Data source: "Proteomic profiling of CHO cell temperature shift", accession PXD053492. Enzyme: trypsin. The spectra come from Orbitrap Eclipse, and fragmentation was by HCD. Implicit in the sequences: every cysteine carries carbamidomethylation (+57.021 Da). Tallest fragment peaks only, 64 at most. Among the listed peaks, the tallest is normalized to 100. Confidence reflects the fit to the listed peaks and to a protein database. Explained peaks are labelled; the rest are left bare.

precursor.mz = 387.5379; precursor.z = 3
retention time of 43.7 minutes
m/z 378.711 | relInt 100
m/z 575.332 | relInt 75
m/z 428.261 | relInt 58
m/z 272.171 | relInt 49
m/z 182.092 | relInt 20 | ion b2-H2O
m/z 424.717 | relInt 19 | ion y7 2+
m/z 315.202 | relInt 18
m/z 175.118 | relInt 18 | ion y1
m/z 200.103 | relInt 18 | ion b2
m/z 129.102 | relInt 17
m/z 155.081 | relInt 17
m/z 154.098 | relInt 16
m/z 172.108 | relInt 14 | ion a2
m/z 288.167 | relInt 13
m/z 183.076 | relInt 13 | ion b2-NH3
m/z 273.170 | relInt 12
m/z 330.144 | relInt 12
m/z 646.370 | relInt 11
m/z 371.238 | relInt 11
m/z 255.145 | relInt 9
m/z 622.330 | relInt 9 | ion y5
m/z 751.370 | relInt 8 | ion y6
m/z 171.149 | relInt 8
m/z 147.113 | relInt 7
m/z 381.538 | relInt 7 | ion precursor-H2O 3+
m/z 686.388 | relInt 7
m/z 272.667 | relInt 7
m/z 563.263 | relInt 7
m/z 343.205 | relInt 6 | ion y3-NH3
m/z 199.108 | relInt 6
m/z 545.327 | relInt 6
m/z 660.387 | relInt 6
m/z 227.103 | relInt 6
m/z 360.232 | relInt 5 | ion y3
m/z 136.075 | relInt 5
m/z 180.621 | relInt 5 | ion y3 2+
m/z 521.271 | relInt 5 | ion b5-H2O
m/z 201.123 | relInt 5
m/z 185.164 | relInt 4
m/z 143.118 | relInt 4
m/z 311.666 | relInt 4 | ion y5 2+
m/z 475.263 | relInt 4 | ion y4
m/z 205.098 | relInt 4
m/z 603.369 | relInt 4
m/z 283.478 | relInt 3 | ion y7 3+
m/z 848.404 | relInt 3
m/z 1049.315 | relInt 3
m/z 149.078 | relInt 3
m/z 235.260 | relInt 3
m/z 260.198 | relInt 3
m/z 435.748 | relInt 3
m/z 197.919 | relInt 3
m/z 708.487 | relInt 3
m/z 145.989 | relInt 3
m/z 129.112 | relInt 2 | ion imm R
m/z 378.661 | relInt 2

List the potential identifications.
QALPEFDGKR, secure, 99%